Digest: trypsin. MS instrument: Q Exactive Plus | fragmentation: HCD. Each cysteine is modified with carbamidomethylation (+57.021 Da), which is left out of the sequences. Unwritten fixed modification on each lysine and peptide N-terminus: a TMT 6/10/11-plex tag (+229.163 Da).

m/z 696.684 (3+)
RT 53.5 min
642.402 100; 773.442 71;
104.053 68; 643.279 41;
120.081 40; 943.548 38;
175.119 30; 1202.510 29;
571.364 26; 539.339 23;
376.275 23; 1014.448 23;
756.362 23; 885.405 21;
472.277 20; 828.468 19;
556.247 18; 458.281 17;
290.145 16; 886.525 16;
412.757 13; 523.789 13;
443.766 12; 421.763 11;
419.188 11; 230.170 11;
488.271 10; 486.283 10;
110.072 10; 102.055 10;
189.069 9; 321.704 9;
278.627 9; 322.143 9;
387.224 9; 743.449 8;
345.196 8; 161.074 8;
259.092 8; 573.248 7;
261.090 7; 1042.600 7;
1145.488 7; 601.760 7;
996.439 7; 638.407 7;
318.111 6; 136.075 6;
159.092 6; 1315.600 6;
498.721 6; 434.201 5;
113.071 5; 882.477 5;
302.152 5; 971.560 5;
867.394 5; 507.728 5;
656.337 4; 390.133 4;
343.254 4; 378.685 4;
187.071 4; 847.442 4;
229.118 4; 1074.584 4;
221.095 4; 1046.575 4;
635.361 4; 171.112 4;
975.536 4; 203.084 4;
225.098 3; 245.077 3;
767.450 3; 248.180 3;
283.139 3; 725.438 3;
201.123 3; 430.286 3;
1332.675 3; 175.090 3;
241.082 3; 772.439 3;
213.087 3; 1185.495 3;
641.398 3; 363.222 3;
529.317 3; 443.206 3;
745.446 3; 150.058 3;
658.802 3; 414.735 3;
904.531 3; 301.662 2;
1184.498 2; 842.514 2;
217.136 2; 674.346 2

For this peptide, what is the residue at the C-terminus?
Residue: arginine (R).

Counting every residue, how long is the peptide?
Number of residues: 16.

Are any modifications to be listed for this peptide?
No, nothing to report.

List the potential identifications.
1) DIIAMLGMEELSHEDR - 99%

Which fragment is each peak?
102.055: E immonium, 104.053: M immonium, 110.072: H immonium, 161.074: internal GM-CO, 171.112: internal LG, 175.090: internal AM-CO, 175.119: y1, 189.069: internal GM, 201.123: internal LS, 203.084: internal AM, 225.098: internal SH, 230.170: cleaved tag, 241.082: internal EE-H2O, 245.077: internal ED, 259.092: internal EE, 261.090: internal ME, 278.627: y4++, 290.145: y2, 302.152: internal MLG, 318.111: internal GME, 322.143: y5++, 345.196: b1, 378.685: y6++, 390.133: internal MEE, 419.188: y3, 430.286: a2, 434.201: y7-H2O++, 443.206: y7++, 458.281: b2, 498.721: y8-H2O++, 507.728: y8++, 556.247: y4, 571.364: b3, 573.248: y9++, 601.760: y10++, 642.402: b4, 643.279: y5, 745.446: a5, 756.362: y6, 773.442: b5, 867.394: y7-H2O, 885.405: y7, 886.525: b6, 943.548: b7, 996.439: y8-H2O, 1014.448: y8, 1074.584: b8, 1145.488: y9, 1184.498: y10-H2O, 1185.495: y10-H2O M+1, 1202.510: y10, 1315.600: y11, 1332.675: b10

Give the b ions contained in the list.
b1, b2, b3, b4, b5, b6, b7, b8 and b10.

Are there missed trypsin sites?
No.

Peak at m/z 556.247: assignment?
m/z 556.247: y4, the last 4 residues (HEDR), charge 1+.

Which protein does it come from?
ATP synthase subunit beta (atpD, A0ABX6NJM0), residues 392 to 407.